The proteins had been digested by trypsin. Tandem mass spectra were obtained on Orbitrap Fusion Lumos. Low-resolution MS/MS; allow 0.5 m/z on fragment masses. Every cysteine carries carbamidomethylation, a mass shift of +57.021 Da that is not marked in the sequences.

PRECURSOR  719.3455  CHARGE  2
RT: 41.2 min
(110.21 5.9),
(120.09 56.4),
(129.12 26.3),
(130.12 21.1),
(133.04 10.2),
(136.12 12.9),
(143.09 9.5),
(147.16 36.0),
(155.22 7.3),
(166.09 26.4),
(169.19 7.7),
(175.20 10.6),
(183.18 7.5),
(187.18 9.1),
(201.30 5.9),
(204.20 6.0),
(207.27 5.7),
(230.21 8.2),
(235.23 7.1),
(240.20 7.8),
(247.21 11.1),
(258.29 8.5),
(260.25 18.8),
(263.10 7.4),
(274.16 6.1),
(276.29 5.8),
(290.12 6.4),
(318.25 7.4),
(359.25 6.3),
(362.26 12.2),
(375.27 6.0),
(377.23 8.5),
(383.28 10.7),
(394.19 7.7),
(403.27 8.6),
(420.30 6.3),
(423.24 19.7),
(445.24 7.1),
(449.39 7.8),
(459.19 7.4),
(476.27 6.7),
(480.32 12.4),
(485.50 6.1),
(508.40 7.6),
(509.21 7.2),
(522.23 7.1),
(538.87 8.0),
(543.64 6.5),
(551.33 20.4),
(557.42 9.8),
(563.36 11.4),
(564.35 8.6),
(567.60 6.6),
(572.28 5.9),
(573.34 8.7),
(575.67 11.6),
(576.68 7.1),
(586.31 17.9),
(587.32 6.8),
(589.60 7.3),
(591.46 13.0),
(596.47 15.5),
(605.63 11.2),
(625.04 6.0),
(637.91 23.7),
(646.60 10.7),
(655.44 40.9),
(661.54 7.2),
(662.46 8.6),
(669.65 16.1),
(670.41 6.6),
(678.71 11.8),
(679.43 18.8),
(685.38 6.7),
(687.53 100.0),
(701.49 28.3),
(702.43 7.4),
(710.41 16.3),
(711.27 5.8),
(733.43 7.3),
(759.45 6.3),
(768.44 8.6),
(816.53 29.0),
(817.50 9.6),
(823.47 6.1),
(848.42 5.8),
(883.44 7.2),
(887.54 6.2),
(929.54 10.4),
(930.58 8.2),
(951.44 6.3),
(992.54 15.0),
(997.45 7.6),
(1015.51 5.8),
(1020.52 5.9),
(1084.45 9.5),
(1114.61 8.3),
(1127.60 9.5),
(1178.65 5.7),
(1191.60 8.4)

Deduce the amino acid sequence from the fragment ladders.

Taking the precursor at m/z 719.3455 with its charge of 2+, we get a neutral mass of 1436.676 Da.

y ions, from the C-terminus, starting at water plus a proton (19.018):
y1 147.16: +128.14 = K/Q
y2 260.25: +113.09 = L/I
y3 423.24: +162.99 = Y
y4 480.32: +57.08 = G
y5 551.33: +71.01 = A
y6 679.43: +128.10 = K/Q
y7 816.53: +137.10 = H
y8 929.54: +113.01 = L/I
y10 1191.60: +262.06 = perhaps D + F, or D + M(+15.99), or M + M, or V + Y (order unknown)
Interval from the last y ion to the full peptide (MH+): 246.08 = perhaps D + M, or F + V, or M(+15.99) + V (order unknown)

b series from the N-terminal end, starting value H+ (1.007):
b2 247.21: +246.20 = perhaps D + M, or F + V, or M(+15.99) + V (order unknown)
b3 362.26: +115.05 = D
b4 509.21: +146.95 = maybe F, or M(+15.99)
b6 759.45: +250.24 = perhaps H + L/I, or S + Y (order unknown)
b7 887.54: +128.09 = K/Q
b? 1015.51: +127.97 = perhaps K/Q, or A + G (order unknown)
b? 1178.65: +163.14 = Y
Step from the last b ion to MH+ less water: 241.02 = perhaps K/Q + L/I (order unknown)

Result: [gap 246.20]D[gap 146.95]LH(K/Q)AGYL(K/Q), incomplete where a mass is shown. I and L are not distinguished.

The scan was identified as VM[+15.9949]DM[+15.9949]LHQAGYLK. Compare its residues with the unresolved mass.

Gap 246.20 -> VM[+15.9949] (246.104)
Gap 146.95 -> M[+15.9949] (147.035)
Its calculated mass is 1436.679 Da, and the precursor gives 1436.676.

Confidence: 99%
Assigned peaks: 147.16 is y1, 816.53 is y7, 129.12 is y1-H2O, 551.33 is y5, 423.24 is y3, 260.25 is y2, 679.43 is y6, 710.41 is p-H2O^2, 596.47 is y10^2, 136.12 is imm. Y, 480.32 is y4, 362.26 is b3, 247.21 is b2, 929.54 is y8, 817.50 is y7 isotope, 1191.60 is y10, 538.87 is y9^2, 997.45 is b9-H2O, 509.21 is b4, 759.45 is b6, 887.54 is b7, 110.21 is imm. H, 1015.51 is b9, 1178.65 is b10